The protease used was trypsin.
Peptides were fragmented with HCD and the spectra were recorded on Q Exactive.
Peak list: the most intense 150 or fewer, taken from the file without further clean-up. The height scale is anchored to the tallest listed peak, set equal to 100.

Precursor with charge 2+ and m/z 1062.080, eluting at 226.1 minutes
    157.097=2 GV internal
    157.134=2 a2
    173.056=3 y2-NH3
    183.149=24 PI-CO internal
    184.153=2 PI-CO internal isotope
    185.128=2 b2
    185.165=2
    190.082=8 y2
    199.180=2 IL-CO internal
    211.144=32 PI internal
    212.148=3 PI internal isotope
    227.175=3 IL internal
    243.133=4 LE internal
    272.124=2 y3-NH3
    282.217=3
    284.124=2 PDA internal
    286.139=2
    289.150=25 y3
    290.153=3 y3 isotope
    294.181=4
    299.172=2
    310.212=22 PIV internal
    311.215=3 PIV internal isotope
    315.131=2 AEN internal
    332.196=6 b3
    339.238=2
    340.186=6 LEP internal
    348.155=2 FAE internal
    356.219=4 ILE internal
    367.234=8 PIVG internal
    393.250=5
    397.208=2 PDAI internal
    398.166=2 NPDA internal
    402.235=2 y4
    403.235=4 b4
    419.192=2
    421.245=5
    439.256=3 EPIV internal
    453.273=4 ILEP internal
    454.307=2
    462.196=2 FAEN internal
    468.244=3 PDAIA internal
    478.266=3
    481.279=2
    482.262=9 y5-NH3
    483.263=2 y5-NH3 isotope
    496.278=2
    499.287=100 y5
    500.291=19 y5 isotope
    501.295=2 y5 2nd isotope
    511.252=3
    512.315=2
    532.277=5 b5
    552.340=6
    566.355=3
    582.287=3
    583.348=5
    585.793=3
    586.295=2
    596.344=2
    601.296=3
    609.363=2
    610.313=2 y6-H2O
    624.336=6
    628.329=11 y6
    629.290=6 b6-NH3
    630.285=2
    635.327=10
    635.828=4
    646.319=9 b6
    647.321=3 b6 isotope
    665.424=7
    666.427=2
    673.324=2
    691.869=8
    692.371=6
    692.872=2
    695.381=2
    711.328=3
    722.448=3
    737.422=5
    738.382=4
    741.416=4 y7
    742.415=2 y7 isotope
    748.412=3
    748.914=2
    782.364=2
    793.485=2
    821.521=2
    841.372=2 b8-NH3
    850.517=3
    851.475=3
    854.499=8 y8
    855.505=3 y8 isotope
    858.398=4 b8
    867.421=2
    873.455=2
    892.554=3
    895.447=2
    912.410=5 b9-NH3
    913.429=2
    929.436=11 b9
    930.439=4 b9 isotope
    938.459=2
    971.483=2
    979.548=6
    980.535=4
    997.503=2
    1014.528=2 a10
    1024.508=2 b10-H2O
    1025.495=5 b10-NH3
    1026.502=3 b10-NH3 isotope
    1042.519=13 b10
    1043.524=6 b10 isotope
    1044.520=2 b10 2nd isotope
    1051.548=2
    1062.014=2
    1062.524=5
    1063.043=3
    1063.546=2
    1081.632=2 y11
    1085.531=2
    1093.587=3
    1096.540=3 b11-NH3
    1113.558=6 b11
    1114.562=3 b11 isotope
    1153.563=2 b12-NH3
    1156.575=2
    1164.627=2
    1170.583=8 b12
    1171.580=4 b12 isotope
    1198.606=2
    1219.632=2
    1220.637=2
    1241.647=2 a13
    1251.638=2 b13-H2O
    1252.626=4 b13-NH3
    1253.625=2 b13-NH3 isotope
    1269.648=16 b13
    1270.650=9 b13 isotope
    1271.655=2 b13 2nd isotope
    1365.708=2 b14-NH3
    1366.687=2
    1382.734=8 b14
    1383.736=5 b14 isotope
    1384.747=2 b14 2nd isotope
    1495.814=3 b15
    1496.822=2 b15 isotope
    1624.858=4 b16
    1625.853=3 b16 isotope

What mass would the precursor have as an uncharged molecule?
2122.145 Da [(m/z − 1.00728) × 2].

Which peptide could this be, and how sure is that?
{"ALFAENPDAIAGVILEPIVGN": 0.90}

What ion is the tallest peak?
The signal at m/z 499.287 corresponds to y5, namely the last 5 residues (PIVGN), charge 1+.